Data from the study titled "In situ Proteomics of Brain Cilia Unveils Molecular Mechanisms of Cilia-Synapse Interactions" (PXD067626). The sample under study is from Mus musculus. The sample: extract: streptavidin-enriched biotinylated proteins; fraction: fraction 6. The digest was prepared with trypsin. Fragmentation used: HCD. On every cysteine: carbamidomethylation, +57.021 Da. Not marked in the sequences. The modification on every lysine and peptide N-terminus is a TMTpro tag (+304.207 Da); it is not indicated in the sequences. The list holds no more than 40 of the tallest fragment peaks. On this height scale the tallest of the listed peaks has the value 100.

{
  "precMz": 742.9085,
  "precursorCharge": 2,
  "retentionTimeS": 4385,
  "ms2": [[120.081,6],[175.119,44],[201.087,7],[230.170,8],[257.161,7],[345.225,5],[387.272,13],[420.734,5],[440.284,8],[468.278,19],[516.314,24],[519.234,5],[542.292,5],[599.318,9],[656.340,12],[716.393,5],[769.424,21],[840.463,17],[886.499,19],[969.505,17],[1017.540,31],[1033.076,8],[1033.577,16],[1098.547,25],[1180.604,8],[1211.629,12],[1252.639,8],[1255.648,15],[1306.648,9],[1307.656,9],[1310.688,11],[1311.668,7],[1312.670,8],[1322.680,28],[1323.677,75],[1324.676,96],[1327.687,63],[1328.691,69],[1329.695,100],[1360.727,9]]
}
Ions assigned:
175.119 y1
1017.540 y9
1098.547 b7
516.314 y4
769.424 b4
468.278 b1
886.499 y8
840.463 b5
969.505 b6
387.272 y3
656.340 b3
1211.629 b8
1310.688 b9
599.318 b2
440.284 a1
257.161 y2-NH3
716.393 y6
Putative peptide: YMGLAEELVR [very strong]
Mods: only the fixed ones; Formula: C60[13C]7H110N14[15N]2O19S; Monoisotopic mass: 1483.8029 Da; Error: -0.3 ppm; Share of listed intensity explained: 34%; Termini: one end was not made by the enzyme; Stretches of unproven order: none